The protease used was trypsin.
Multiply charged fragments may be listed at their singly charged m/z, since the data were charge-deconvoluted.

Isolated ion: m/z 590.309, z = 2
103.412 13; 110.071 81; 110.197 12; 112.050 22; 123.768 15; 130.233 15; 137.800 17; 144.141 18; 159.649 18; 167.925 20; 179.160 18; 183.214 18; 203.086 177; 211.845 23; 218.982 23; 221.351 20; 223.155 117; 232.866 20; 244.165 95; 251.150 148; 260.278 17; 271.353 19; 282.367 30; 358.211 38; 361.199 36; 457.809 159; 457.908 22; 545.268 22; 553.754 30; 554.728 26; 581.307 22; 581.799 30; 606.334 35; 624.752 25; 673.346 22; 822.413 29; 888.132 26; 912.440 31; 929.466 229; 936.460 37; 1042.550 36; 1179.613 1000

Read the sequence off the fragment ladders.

The neutral mass is 1178.603 Da for the 2+ precursor at m/z 590.309.

y ladder from the C-terminus, baseline water + proton = 19.018:
y2 244.165: +225.147 = maybe K + P; order not shown
y3 358.211: +114.046 = N
y? 673.346: +315.135 = maybe E + W; order not shown
y? 929.466: +256.120 = possibly Q + Q
y? 1042.550: +113.084 = L/I
From the last y ion to the intact peptide (MH+): 137.06 = H

b-ion series, N-terminus onward, starting at 1.007 (a proton):
b2 251.150: +250.143 = maybe H + L/I; order not shown
b? 606.334: +355.184 = an unassigned stretch
b? 822.413: +216.079 = maybe C + L/I, or D + T, or E + S; order not shown
b? 936.460: +114.047 = N
From the last b ion up to MH+ less water: 225.14 = maybe K + P; order not shown

Across the two ladders, b 606.334 to the complement of y 673.346: 99.06 = V

The steps fix HL{256.120}V{216.079}N{225.147}, where a mass stands for residues that they leave open. Read L as L or I.

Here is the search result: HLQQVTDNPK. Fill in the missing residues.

- QQ: calculated 256.117, observed 256.120
- TD: calculated 216.075, observed 216.079
- PK: calculated 225.148, observed 225.147
Total: 1178.604 Da calculated, 1178.603 Da from the precursor.

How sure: 0.99
Explained peaks:
110.071	imm H
223.155	a2
244.165	y2
251.150	b2
358.211	y3
361.199	b3-H2O
581.307	prec-H2O(2+)
581.799	prec-NH3(2+)
606.334	b5
673.346	y6
822.413	b7
912.440	y8-NH3
929.466	y8
936.460	b8
1042.550	y9
1179.613	prec